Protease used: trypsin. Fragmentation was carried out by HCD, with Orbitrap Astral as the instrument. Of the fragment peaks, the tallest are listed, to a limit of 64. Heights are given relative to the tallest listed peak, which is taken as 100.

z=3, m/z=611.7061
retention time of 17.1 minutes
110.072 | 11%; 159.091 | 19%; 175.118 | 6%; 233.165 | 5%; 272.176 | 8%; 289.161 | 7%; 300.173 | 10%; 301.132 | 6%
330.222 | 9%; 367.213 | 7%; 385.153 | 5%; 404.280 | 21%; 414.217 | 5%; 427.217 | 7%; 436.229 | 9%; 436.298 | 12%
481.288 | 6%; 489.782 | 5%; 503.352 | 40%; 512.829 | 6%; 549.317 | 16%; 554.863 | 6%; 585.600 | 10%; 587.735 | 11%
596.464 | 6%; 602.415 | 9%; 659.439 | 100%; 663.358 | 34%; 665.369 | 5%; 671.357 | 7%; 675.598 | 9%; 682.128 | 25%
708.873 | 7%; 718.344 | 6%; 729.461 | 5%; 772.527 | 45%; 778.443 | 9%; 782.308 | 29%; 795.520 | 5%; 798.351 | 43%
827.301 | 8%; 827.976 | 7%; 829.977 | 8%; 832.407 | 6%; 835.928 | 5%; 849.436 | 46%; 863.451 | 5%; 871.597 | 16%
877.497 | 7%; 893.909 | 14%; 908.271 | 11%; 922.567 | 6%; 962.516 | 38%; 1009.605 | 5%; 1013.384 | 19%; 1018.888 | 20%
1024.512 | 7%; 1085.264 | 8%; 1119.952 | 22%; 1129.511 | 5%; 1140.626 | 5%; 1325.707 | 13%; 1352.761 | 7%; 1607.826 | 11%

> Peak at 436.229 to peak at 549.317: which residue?
Difference 113.088, in line with leucine or isoleucine (L/I) (residue mass 113.084).

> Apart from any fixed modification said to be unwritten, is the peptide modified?
Yes. To report: a TMTpro tag on the N-terminus.

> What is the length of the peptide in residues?
It has 13 residues.

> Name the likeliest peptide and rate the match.
[+304.2071]-VVVGIVLWNIFNR
Reliability: 0.99

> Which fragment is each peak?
[(659.439, "b4"), (849.436, "y6"), (772.527, "b5"), (503.352, "b2"), (962.516, "y7"), (663.358, "y5"), (404.280, "b1"), (159.091, "immonium W"), (549.317, "y4"), (871.597, "b6"), (436.229, "y3"), (602.415, "b3"), (289.161, "y2"), (175.118, "y1"), (832.407, "y6-NH3")]

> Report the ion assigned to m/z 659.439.
m/z 659.439, ion b4, the first 4 residues (VVVG), charge 1+.

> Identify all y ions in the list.
y1, y2, y3, y4, y5, y6 and y7.

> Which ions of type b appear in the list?
b1, b2, b3, b4, b5 and b6.